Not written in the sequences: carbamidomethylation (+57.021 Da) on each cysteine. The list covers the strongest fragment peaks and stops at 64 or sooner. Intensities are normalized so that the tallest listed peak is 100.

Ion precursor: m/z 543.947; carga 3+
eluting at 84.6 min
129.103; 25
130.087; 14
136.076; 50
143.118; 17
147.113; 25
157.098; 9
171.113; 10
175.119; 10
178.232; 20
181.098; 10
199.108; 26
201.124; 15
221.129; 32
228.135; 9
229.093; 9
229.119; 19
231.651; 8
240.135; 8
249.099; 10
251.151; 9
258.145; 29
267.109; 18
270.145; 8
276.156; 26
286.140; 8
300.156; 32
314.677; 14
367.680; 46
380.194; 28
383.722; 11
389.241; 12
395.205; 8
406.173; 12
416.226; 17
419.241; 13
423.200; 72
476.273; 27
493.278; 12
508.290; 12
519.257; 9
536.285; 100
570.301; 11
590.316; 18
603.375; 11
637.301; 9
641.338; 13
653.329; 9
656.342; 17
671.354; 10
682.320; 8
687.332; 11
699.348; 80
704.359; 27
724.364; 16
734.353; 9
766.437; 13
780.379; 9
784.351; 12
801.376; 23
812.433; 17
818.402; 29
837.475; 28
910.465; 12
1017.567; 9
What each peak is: 147.113 (y1 +K), 276.156 (y2 +E), 389.241 (y3 +I), 476.273 (y4 +S), 590.316 (y5 +N), 704.359 (y6 +N), 818.402 (y7 +N), 157.098 (b1 +[+43.0058]-L), 286.140 (b2 +E), 423.200 (b3 +H), 536.285 (b4 +L), 699.348 (b5 +Y), 812.433 (b6 +L), 130.087 (y1-NH3), 687.332 (y6-NH3), 801.376 (y7-NH3), 129.103 (a1), 258.145 (a2), 395.205 (a3), 508.290 (a4), 671.354 (a5), 201.124 (internal-SI), 228.135 (internal-LN), 229.093 (internal-NN), 249.099 (internal-EH-H2O), 251.151 (internal-HL), 267.109 (internal-EH), 380.194 (internal-EHL), 136.076 (imm(Y))
Candidate peptides:
#1 [+43.0058]-LEHLYLNNNSIEK (90%)
Calculated mass: 1628.8158 Da
Matched intensity: 58%
Bond coverage: 12 of 12
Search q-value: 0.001
Protein match: Prolargin (PRELP, P51888)
Order not shown by the fragments: none

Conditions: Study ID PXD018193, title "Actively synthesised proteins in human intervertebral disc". Species of origin: Homo sapiens. Proteins were digested with trypsin. Run on Orbitrap Fusion Lumos, fragmented with HCD.